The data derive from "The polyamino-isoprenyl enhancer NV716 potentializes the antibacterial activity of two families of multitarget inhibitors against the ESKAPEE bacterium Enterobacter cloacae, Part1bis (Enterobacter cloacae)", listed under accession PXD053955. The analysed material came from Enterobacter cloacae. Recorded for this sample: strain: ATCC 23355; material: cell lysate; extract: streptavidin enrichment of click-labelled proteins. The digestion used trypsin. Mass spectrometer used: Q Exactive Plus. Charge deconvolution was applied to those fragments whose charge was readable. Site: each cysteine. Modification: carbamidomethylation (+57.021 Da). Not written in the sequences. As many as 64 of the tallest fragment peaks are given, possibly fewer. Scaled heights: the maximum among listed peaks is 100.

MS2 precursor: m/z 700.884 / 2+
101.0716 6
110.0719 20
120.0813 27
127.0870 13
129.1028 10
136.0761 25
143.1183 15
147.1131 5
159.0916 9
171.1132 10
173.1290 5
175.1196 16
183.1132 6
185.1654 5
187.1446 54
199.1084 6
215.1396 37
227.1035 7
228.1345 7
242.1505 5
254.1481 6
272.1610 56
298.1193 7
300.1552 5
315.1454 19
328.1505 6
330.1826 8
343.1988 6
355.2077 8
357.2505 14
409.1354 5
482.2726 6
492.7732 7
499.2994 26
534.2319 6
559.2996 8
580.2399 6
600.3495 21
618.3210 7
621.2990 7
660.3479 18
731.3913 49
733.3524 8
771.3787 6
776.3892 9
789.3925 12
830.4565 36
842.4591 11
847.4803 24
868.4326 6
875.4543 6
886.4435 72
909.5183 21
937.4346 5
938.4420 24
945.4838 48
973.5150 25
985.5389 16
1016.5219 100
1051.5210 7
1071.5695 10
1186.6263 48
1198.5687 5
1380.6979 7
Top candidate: TLGIADVMTPGGIR (prob. 0.99)
Modified residues: none
Backbone bonds with an ion: 9 of 13
Stretches of unproven order: T1-L2, P10-I13
Identified fragments: 1016.52 y10, 272.16 b3, 187.14 a2, 731.39 y7, 1186.63 y12, 945.48 y9, 215.14 b2, 830.46 y8, 499.30 y5, 600.35 y6, 175.12 y1, 143.12 int LG-CO, 171.11 int LG, 228.13 int GGI, 482.27 y5-NH3, 199.11 int TP, 254.15 b3-H2O, 300.16 int IAD, 242.15 int GIA